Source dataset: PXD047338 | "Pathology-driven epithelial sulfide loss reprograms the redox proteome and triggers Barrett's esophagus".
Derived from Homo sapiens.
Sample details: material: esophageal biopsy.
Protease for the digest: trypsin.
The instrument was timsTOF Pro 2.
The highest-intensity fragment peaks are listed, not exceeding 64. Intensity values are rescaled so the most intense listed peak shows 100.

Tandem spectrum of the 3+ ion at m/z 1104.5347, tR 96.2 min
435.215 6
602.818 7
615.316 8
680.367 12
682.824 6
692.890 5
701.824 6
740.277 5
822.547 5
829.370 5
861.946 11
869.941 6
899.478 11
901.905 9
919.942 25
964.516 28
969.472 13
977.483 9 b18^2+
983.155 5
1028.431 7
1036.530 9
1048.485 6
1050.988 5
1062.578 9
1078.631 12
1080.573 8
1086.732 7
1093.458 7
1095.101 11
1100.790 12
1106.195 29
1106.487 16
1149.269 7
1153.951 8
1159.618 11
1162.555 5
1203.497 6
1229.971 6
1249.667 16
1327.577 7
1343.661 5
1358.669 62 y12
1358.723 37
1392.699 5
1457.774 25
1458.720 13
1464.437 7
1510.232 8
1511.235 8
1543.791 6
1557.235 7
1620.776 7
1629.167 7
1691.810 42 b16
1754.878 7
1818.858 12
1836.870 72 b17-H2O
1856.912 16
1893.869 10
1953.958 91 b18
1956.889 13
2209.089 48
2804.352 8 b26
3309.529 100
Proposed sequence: AEVSIQNNKDGTYAVTYVPLTAGM[+15.9949]YTLTM[+15.9949]K
Reliability: possible, 60%
Other candidates: none